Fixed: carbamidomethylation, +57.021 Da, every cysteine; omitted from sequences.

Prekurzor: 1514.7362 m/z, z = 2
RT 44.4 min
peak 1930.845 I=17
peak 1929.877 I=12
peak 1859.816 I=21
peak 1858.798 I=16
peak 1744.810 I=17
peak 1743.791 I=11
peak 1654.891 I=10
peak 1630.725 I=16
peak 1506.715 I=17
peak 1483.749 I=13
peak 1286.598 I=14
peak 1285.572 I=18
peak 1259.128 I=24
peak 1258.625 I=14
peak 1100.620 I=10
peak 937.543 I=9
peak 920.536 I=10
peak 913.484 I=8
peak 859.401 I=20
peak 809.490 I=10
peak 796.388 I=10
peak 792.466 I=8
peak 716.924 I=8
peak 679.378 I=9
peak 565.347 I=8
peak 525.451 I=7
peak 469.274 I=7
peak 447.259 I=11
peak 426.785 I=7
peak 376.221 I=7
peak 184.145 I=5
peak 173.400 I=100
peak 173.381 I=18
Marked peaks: 376.221 [y4], 447.259 [y5], 796.388 [y8], 1285.572 [y12], 1743.791 [y17], 469.274 [b5], 809.490 [b8], 937.543 [b9], 1100.620 [b10], 679.378 [b7-NH3], 792.466 [b8-NH3], 920.536 [b9-NH3]
Leading candidate: GLALNLNLQYANGNTSVTQEMDAYASAAK
Match confidence: 0.90
Modifications: none
Chemical formula: C129H206N36O46S
Bonds covered: 9 of 28
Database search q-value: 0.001
Taxon: Ferrimicrobium acidiphilum

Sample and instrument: The analysed material came from Ferrimicrobium acidiphilum DSM 19497. Experimental condition: run type: fraction series; strain: DSM 19497; material: cells; fraction: basic reverse phase fraction 03. Digestion of the proteins employed trypsin. The fragmentation method was HCD, and the measurements were made on Orbitrap Fusion.